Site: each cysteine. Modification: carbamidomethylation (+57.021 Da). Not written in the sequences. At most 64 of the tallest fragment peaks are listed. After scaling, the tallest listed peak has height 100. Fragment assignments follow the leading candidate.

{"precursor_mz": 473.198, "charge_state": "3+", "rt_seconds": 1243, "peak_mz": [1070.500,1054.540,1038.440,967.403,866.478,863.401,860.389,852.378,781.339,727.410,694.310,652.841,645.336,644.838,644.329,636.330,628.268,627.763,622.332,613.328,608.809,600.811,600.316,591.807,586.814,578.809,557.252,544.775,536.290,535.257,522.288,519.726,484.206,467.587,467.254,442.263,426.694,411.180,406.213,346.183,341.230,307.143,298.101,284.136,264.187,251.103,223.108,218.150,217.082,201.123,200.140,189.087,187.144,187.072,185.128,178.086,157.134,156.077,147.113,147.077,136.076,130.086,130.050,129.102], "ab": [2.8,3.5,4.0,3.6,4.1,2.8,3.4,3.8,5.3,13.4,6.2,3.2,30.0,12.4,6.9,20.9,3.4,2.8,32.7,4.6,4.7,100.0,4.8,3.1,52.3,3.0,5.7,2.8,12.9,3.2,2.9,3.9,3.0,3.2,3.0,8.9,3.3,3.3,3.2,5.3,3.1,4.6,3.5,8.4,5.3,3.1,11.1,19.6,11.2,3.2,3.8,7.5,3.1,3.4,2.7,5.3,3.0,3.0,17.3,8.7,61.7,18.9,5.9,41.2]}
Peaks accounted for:
- 136.08: Imm-Y
- 223.11: a_2
- 147.08: y_1
- 284.14: y_2
- 694.31: y_5
- 130.05: y_1-NH3
- 557.25: y_4
- 781.34: y_6
- 1038.44: y_9
- 519.73: y_9^2
- 852.38: y_7
- 967.40: y_8
- 628.27: y_11^2 13C
- 411.18: int(HCI)
- 426.69: y_7^2
- 251.10: b_2
- 484.21: y_8^2
- 627.76: y_11^2
Suggested sequence: YSEADASHCIHQ [firm]
Mods: only the fixed ones; Theoretical neutral mass: 1416.5728 Da; Protein match: Calcium/calmodulin-dependent protein kinase type II subunit gamma (CAMK2G, Q13555); Species: Homo sapiens; Neutral mass: 1416.572 Da; Specificity: one end was not made by the enzyme; Order taken from the database: C9-I10

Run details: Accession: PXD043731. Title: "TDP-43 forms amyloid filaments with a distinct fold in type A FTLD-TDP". Sample species: Homo sapiens. The digest was prepared with chymotrypsin. Tandem mass spectra were obtained on Orbitrap Eclipse by means of HCD fragmentation.